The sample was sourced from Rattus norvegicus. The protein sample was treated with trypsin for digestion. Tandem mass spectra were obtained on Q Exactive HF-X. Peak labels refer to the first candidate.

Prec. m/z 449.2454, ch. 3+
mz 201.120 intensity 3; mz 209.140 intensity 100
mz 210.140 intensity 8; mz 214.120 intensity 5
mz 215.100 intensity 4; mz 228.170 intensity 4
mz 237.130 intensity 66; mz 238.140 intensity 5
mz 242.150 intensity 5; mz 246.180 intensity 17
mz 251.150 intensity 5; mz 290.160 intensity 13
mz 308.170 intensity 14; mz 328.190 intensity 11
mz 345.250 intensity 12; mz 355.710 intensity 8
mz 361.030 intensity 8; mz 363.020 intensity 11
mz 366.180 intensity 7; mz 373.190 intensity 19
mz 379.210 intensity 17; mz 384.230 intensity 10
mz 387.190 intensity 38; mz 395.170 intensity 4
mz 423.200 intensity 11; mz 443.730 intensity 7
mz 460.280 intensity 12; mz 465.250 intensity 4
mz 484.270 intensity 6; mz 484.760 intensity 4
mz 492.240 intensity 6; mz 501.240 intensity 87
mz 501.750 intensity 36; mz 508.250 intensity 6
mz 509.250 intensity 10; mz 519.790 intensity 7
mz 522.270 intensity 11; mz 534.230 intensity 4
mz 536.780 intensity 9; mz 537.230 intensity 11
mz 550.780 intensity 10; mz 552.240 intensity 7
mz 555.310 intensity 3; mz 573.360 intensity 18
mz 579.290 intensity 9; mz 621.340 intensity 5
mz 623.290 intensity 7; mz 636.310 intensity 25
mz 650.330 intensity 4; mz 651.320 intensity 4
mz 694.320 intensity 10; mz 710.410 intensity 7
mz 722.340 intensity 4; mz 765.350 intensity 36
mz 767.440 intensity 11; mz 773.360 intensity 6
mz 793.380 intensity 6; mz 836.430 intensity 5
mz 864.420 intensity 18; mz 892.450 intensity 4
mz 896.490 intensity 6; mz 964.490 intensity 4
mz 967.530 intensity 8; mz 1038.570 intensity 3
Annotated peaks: 246.18: y2 +VK, 345.25: y3 +V, 460.28: y4 +D, 573.36: y5 +I, 710.41: y6 +H, 355.71: y6++, 767.44: y7 +G, 384.23: y7++, 896.49: y8 +E, 967.53: y9 +A, 484.27: y9++, 1038.57: y10 +A, 519.79: y10++, 555.31: y11++ +A, 237.13: b2 +HV, 308.17: b3 +A, 379.21: b4 +A, 579.29: b6 +AE, 636.31: b7 +G, 773.36: b8 +H, 387.19: b8++, 443.73: b9++ +I, 501.24: b10++ +D, 550.78: b11++ +V, 228.17: y2-H2O, 290.16: b3-H2O, 492.24: b10-H2O++, 209.14: a2, 214.12: internal AAA, 242.15: internal VAA, 251.15: internal HI, 328.19: internal IDV, 366.18: internal HID, 395.17: internal AEGH, 423.20: internal GHID, 465.25: internal HIDV
ID: HVAAAEGHIDVVK [0.99]
Mods: none
Formula: C59H96N18O18
Backbone bonds with an ion: 10 of 12
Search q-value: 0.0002
Peptide ends: one end was not made by the enzyme
Order not fixed by the main ion series: H1-V2, V12-K13